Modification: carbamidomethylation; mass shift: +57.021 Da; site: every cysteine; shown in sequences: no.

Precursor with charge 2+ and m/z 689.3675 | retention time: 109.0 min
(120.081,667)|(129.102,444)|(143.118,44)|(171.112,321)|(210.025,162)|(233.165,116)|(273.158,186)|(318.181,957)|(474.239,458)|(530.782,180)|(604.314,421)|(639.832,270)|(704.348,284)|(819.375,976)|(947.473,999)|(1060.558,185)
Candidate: VAFIKDCLANAR 99%
Modifications: only the fixed ones
Elemental formula: C60H100N18O17S
Calculated monoisotopic mass: 1376.7235 Da
Mass error: -2.2 ppm
Bond coverage: 6 of 11
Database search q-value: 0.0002
Observed mass: 1376.720 Da
Order taken from the database: C7-R12
Fragment assignments: 120.081 (immonium F), 143.118 (a2), 171.112 (b2), 318.181 (b3), 474.239 (y8^2), 530.782 (y9^2), 604.314 (y10^2), 639.832 (y11^2), 704.348 (y6), 819.375 (y7), 947.473 (y8), 1060.558 (y9)

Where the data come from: The sample material stems from Pseudomonas putida KT2440. Sample details: strain: PaW85 (KT2440 isogenic); material: whole cells; genotype: truA deletion; medium: M9 glucose + casamino acids; time: mid-log phase. Digestion protease: trypsin. Tandem mass spectra were obtained on LTQ Orbitrap XL.